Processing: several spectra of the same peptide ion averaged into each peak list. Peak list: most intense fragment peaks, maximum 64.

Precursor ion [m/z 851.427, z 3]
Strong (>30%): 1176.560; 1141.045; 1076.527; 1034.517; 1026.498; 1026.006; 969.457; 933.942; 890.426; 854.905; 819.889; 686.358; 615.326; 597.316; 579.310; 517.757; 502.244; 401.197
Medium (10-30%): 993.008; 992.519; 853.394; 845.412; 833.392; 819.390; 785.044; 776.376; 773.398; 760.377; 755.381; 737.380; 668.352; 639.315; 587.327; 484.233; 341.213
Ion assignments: 969.457 is y18++, 933.942 is y17++, 1026.498 is y19++ isotope, 597.316 is b6-H2O+, 1076.527 is y20++, 686.358 is b7+, 502.244 is b5+, 1176.560 is y22++, 615.326 is b6+, 579.310 is y4+, 1141.045 is y21++, 819.889 is y14++ isotope, 1026.006 is y19++, 890.426 is y16++, 854.905 is y15++, 517.757 is y9++, 401.197 is b4+, 1034.517 is y9+, 819.390 is y14++, 845.412 is precursor-H2O+++, 484.233 is b5-H2O+, 668.352 is b7-H2O+, 639.315 is y11++, 737.380 is y6+, 773.398 is b8+, 755.381 is b8-H2O+, 587.327 is a6+
Candidates, best first:
  SLAETLASAASC(cam)IKDPEASAQYLR, 0.99
Modifications: carbamidomethylation on C12; Elemental formula: C108H178N30O39S; Calculated mass: 2551.2588 Da; Order taken from the database: S1-L2, S11-I13, K14-D15, P16-A18, S19-A20, Q21-R24

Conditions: Sample organism: Zea mays. Fragmented using CID.